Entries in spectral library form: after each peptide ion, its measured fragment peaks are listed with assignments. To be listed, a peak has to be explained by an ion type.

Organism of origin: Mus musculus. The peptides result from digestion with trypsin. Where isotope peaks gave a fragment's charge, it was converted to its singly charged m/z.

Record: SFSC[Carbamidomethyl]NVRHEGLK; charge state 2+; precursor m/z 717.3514
129.10 8 y1-18
130.09 5 y1-17
133.04 6 imm. C(cam)
147.11 9 y1
207.11 16 a2
235.11 6 b2
317.22 8 y3
446.26 3 y4
583.32 3 y5
644.30 6 b11^2
739.42 4 y6
851.38 5 b7
988.44 5 b8
1117.48 11 b9
1174.50 19 b10
1181.58 3 y10-18
1199.59 22 y10
1346.66 4 y11
1433.69 100 parent
Est. probability: 0.99

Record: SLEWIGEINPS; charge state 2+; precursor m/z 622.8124
159.09 51 imm. W
173.13 56 a2
201.12 51 b2
203.10 100 y2
317.14 18 y3
330.16 26 b3
516.24 17 b4
Est. probability: 0.99

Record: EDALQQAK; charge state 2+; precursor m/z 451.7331
101.07 14 imm. Q
102.06 16 a1
129.10 100 y1-18
130.09 38 y1-17
147.11 59 y1
201.12 15 y2-17
218.15 15 y2
227.07 14 b2-18
245.08 13 b2
294.18 15 y5^2
329.18 16 y3-17
346.21 16 y3
456.26 26 y4-18
457.24 53 y4-17
474.27 41 y4
587.35 32 y5
658.39 29 y6
Est. probability: 0.99

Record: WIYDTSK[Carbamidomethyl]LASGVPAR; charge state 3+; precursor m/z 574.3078
136.08 71 imm. Y
141.10 20 internal PA-28
159.09 78 imm. W
169.10 17 internal PA
175.12 22 y1
272.18 100 a2
300.17 17 b2
343.21 36 y3
499.30 21 y5
586.33 48 y6
657.37 83 y7
770.45 68 y8
955.57 17 y9
1143.65 19 y11
1258.68 26 y12
1421.74 41 y13
Est. probability: 0.90